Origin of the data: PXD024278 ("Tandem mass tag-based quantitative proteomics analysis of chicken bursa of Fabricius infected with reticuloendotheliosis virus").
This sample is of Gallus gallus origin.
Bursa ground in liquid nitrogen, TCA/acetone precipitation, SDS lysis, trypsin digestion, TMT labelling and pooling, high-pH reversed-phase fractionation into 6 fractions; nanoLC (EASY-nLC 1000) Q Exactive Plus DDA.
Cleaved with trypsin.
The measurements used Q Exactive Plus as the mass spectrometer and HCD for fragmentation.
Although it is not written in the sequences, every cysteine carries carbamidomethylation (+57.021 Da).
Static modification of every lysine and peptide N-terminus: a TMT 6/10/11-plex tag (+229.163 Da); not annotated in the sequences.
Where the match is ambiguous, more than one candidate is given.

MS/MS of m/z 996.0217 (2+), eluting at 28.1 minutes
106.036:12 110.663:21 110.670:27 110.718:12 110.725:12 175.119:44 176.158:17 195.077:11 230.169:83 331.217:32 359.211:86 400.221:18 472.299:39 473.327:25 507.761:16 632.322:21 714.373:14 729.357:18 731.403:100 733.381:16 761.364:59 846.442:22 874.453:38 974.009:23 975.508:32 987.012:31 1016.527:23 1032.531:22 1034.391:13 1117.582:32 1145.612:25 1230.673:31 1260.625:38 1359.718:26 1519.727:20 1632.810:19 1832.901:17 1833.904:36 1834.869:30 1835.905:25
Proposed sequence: EICELTGIDQSVLER 99%
Mods: only the fixed ones
Mass error: +2.2 ppm
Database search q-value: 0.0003
Observed mass: 1990.029 Da
Order not fixed by the main ion series: Q10-E14
Peak annotations:
175.119,y1
230.169,intact tag
331.217,a1
359.211,b1
400.221,y3-NH3
472.299,b2
632.322,b3
714.373,y6-NH3
731.403,y6
761.364,b4
846.442,y7
874.453,b5
975.508,b6
987.012,p-H2O^2
1016.527,y9
1032.531,b7
1117.582,y10
1145.612,b8
1230.673,y11
1260.625,b9
1359.718,y12
1519.727,y13
1632.810,y14